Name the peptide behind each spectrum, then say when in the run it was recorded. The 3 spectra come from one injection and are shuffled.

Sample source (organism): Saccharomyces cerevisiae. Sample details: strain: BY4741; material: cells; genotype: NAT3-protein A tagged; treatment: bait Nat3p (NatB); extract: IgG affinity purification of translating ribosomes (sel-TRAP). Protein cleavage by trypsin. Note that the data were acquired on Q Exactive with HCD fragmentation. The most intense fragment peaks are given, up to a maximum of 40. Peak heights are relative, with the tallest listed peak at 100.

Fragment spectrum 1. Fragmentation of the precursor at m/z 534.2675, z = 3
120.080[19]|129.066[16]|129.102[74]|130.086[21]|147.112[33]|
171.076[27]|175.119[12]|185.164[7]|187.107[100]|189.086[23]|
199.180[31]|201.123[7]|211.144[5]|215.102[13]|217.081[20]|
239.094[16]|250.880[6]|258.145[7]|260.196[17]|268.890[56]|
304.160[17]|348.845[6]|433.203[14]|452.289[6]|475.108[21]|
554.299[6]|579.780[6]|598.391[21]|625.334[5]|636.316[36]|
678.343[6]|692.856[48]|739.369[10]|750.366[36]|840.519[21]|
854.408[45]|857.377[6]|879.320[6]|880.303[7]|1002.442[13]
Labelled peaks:
* 175.119 = y_1
* 189.086 = a_2
* 217.081 = b_2
* 304.160 = y_2
* 433.203 = y_3
* 636.316 = y_10²⁺
* 692.856 = y_11²⁺
* 750.366 = y_12²⁺
* 1002.442 = y_8
Top candidate: TDIIRPEDLDEER
Estimated confidence: 0.99
Runners-up: none
RT: 39.4 min

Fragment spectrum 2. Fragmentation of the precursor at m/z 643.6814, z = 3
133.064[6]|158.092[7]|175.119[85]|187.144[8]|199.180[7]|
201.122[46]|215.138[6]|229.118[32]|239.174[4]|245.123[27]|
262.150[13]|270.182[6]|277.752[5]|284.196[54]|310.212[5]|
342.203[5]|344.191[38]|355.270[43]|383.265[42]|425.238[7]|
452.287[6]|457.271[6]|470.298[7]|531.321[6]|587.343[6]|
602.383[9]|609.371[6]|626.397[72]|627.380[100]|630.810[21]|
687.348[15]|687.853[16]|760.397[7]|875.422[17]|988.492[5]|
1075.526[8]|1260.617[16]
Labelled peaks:
* 158.092 = y_1-NH3
* 175.119 = y_1
* 201.122 = a_2
* 229.118 = b_2
* 284.196 = LLG internal
* 342.203 = b_3
* 425.238 = b_4-H2O
* 630.810 = y_12²⁺
* 687.348 = y_13²⁺
* 687.853 = y_13²⁺+i
* 760.397 = y_6
* 875.422 = y_7
* 988.492 = y_8
* 1075.526 = y_9
* 1260.617 = y_12
Top candidate: DLLTLLGGASIDLDDNKR
Estimated confidence: 0.99
Runners-up: none
RT: 76.9 min

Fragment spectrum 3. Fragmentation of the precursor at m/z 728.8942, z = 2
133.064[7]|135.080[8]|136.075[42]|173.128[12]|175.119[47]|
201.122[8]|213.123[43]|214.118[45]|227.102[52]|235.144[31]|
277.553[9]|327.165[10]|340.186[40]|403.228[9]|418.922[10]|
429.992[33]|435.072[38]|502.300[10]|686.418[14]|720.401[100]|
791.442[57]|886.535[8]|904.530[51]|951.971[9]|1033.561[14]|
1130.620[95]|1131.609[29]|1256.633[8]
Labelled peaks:
* 173.128 = LS-CO internal
* 175.119 = y_1
* 201.122 = LS internal
* 213.123 = b_2
* 214.118 = VN internal
* 227.102 = PE internal
* 327.165 = b_3
* 340.186 = PEL internal
* 720.401 = y_6
* 791.442 = y_7
* 904.530 = y_8
* 1033.561 = y_9
* 1130.620 = y_10
Top candidate: (ac)-AVNPELAPFTLSR
Estimated confidence: 0.99
Runners-up: none
RT: 75.6 min